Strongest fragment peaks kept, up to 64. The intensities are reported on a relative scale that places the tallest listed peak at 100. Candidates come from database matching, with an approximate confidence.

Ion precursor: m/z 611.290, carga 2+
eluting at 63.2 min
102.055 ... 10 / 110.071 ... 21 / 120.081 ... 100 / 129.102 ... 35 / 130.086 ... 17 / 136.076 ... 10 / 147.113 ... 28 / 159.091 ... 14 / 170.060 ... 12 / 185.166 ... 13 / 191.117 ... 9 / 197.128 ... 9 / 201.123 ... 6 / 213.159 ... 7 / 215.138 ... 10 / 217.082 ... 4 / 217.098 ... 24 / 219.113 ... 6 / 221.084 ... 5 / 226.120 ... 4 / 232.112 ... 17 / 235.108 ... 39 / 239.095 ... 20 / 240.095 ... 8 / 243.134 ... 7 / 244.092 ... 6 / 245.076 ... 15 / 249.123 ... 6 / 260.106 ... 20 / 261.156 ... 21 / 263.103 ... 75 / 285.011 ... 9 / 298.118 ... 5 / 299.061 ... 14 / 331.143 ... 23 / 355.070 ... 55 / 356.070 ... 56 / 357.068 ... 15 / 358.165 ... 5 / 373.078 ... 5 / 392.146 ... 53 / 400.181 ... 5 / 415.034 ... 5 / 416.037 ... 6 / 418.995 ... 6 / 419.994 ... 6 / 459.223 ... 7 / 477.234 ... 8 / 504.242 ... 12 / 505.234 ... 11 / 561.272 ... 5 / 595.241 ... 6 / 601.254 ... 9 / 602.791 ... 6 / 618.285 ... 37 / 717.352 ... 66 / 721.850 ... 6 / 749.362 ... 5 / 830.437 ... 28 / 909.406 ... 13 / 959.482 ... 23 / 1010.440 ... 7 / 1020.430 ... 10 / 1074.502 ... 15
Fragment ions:
* 102.06 = Imm-E
* 120.08 = Imm-F
* 129.10 = y1-H2O
* 130.09 = y1-NH3
* 147.11 = y1
* 185.17 = internal IV-CO
* 213.16 = internal IV
* 215.14 = internal EI-CO
* 217.08 = internal DE-CO
* 235.11 = a2
* 243.13 = internal EI
* 244.09 = internal NE
* 245.08 = internal DE
* 261.16 = y2
* 263.10 = b2
* 392.15 = b3
* 477.23 = a4
* 504.24 = y4
* 505.23 = b4
* 601.25 = y5-NH3
* 618.29 = y5
* 717.35 = y6
* 830.44 = y7
* 959.48 = y8
* 1074.50 = y9
Leading candidate: FDEIVNNENK 0.99
Modified residues: none; Elemental formula: C52H80N14O20; Bonds covered: 8 of 9; Protein match: Protein disulfide-isomerase A3 (PDIA3, P30101); Location: 386-395; Taxon: Homo sapiens; Measured neutral mass: 1220.565 Da; Order taken from the database: N7-E8

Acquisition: Derived from Homo sapiens. Recorded for this sample: material: colorectal tissue, microdissected cells (FFPE); clinical group: adenoma. Note that fragmentation was by HCD.